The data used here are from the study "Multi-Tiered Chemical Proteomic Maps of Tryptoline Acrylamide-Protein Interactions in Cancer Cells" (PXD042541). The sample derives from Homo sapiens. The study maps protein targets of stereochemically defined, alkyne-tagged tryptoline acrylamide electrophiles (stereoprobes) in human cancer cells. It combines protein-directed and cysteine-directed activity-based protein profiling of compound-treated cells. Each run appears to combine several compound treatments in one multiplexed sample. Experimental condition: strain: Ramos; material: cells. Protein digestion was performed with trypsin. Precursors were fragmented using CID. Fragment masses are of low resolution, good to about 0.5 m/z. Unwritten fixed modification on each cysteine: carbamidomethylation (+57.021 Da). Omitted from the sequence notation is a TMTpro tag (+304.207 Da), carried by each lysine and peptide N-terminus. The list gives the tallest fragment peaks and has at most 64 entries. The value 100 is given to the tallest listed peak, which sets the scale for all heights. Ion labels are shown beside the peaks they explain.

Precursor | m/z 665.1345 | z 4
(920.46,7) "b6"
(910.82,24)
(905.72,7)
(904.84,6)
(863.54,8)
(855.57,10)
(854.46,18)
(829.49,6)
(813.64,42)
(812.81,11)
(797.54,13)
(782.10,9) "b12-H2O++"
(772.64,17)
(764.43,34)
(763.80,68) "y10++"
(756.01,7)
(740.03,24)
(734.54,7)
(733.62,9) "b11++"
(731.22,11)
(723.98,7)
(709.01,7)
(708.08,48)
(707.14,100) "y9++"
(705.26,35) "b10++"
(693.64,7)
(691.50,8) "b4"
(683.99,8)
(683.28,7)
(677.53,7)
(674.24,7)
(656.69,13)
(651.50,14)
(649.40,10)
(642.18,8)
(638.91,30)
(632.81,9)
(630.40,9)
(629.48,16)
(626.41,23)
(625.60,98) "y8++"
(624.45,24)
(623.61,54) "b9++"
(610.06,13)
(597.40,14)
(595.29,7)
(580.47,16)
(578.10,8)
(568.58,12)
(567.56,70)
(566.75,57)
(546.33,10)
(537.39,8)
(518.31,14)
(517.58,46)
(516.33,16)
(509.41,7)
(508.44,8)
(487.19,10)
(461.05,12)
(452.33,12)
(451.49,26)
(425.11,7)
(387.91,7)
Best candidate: SLGETQLVLYGDVEELKR
Probability: 0.90
Modified residues: only the fixed ones
Mass error: +5.9 ppm
Explained intensity: 31%
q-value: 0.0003
From protein: Cytoskeleton-associated protein 4 (CKAP4, Q07065)
Residues: 474-491